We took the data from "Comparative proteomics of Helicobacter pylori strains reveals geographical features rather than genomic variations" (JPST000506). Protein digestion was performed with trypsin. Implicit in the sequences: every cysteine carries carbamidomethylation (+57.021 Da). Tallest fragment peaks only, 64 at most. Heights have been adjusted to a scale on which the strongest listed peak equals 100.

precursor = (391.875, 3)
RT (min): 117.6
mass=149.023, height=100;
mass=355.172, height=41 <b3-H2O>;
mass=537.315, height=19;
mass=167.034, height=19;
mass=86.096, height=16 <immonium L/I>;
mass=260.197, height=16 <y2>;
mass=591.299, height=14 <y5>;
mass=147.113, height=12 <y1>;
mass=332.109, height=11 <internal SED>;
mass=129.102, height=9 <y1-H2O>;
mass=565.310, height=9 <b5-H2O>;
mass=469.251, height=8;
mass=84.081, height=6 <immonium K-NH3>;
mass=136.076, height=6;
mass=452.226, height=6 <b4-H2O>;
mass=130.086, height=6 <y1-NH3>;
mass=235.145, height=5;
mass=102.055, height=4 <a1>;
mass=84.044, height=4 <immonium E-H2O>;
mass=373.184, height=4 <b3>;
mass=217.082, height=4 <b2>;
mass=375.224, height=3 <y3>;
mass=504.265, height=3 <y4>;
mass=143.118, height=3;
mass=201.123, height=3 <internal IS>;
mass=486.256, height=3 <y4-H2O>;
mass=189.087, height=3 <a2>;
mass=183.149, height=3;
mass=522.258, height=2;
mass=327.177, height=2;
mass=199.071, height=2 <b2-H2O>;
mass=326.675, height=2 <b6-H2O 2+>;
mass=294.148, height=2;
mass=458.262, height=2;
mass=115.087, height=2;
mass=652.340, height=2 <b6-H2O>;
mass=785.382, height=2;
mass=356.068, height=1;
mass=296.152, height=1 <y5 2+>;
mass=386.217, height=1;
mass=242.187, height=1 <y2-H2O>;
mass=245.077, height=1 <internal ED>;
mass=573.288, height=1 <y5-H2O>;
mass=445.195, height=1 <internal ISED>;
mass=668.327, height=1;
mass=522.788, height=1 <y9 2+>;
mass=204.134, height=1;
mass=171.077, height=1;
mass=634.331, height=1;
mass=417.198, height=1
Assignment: ESRPISEDIK - 99%
PTMs: none | Molecular formula: C49H84N14O19 | Matched intensity: 51% | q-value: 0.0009 | Neutral mass: 1172.603 Da | Stretches of unproven order: P4-I5